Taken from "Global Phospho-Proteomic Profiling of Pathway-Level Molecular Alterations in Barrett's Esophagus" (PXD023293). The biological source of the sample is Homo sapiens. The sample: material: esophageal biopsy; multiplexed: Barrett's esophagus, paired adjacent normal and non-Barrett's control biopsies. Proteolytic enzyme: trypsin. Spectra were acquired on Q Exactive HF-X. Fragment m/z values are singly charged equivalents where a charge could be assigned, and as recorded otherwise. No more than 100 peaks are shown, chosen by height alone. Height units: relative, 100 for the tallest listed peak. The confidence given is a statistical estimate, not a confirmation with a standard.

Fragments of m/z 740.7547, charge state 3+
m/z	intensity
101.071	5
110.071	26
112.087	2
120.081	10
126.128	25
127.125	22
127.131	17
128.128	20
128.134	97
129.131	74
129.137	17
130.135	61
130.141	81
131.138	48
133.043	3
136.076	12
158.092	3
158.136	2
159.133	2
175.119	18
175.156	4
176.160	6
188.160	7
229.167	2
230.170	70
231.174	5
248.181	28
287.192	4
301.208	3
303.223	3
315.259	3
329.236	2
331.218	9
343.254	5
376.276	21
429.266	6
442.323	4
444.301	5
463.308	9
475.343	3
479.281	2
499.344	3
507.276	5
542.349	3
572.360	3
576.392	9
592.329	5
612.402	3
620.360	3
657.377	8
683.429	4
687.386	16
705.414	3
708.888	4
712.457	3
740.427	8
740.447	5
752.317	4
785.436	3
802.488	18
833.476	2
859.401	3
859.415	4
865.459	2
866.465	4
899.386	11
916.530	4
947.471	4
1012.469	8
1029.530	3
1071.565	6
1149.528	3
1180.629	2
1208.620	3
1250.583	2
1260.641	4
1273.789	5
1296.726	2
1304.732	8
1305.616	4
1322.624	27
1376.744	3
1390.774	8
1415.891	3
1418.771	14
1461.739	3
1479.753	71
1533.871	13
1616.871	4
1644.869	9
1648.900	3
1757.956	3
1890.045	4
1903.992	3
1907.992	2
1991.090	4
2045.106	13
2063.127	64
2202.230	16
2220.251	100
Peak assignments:
376.276 y1+
463.308 y2+
576.392 y3+
802.488 y5+
916.530 y6+
1273.789 y7+
1533.871 y9+
1648.900 y10+
1890.045 y12+
331.218 b1+
444.301 b2+
572.360 b3+
687.386 b4+
947.471 b6+
1304.732 b7+
1418.771 b8+
1644.869 b10+
1757.956 b11+
303.223 a1+
1390.774 a8+
1616.871 a10+
2220.251 prec+
101.071 immonium Q
230.170 intact tag
126.128 tag reporter
127.125 tag reporter
127.131 tag reporter
128.128 tag reporter
128.134 tag reporter
129.131 tag reporter
129.137 tag reporter
130.135 tag reporter
130.141 tag reporter
131.138 tag reporter
231.174 intact tag isotope
Rank 1: [TMT6plex]-TLQDMEK[TMT6plex]NPELSK[TMT6plex] [99%]
Mods: a TMT 6/10/11-plex tag on the N-terminus, a TMT 6/10/11-plex tag on K7 and a TMT 6/10/11-plex tag on K13
Chemical formula: C88[13C]12H169N20[15N]3O30S
Monoisotopic mass: 2219.2440 Da
Explained intensity: 62%
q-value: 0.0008
From protein: Transport and Golgi organization protein 1 homolog (MIA3, Q5JRA6)
Organism: Homo sapiens
Observed mass: 2219.242 Da